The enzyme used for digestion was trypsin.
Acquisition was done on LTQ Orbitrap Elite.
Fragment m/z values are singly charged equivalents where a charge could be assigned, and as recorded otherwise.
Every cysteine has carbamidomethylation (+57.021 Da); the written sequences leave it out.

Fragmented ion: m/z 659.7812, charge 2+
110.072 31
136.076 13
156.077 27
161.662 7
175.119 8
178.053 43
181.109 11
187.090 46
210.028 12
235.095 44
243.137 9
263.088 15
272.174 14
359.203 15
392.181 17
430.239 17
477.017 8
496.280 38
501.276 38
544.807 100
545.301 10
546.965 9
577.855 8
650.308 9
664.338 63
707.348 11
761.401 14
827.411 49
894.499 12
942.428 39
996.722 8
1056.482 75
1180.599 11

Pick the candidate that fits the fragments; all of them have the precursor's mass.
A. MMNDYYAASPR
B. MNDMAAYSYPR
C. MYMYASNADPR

Answer: A
Matched b and y ions: 10 for A, 3 for B and 2 for C.

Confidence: confident
Ions assigned: 175.119 y1+; 272.174 y2+; 359.203 y3+; 430.239 y4+; 501.276 y5+; 664.338 y6+; 827.411 y7+; 942.428 y8+; 1056.482 y9+; 263.088 b2+; 235.095 a2+; 136.076 immonium Y